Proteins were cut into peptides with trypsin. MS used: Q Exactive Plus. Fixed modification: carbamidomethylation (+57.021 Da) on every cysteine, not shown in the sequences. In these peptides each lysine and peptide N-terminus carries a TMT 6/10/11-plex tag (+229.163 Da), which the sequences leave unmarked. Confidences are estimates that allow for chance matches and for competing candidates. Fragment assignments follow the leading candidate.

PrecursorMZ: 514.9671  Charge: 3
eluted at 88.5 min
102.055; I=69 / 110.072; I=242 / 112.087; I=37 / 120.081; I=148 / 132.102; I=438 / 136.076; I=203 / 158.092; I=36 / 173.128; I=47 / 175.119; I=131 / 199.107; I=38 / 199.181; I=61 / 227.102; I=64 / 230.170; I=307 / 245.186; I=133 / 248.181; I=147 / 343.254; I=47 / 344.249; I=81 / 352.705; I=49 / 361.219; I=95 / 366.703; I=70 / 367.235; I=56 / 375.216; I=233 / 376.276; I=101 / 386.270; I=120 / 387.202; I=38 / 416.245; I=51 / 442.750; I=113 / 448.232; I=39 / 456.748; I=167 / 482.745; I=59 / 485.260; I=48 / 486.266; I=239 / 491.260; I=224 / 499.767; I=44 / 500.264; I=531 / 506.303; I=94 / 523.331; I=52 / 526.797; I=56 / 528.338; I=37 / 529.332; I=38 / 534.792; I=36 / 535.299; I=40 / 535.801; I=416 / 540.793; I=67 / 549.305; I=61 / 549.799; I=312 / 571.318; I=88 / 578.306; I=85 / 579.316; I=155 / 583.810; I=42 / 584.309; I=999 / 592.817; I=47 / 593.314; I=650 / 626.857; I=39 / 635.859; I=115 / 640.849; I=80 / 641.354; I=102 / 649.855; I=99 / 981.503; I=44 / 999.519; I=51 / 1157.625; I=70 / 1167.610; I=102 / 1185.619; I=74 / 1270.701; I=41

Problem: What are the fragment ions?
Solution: 132.10 -> y1 +L | 245.19 -> y2 +L | 1157.63 -> y10 | 579.32 -> y10++ | 386.27 -> b1 +R | 523.33 -> b2 +H | 375.22 -> b4++ +PE | 456.75 -> b5++ +Y | 999.52 -> b6 +S | 500.26 -> b6++ | 549.80 -> b7++ +V | 1185.62 -> b8 +S | 593.31 -> b8++ | 649.86 -> b9++ +L | 506.30 -> b2-NH3 | 366.70 -> b4-NH3++ | 448.23 -> b5-NH3++ | 981.50 -> b6-H2O | 491.26 -> b6-H2O++ | 540.79 -> b7-H2O++ | 1167.61 -> b8-H2O | 584.31 -> b8-H2O++ | 640.85 -> b9-H2O++ | 199.11 -> int PE-CO | 227.10 -> int PE | 102.06 -> Imm-E | 110.07 -> Imm-H | 112.09 -> Imm-R-NH3 | 136.08 -> Imm-Y | 230.17 -> cleaved tag | 641.35 -> b9-H2O++ 13C

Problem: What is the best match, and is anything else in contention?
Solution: RHPEYSVSLLL, secure

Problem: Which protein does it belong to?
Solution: Albumin (ALB, P49822), residues 361 to 371.

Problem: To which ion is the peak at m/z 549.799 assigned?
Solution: At m/z 549.799: b7++, corresponding to the first 7 residues (RHPEYSV), charge 2+.

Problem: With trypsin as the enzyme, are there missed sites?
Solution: Uncut after R1; total 1.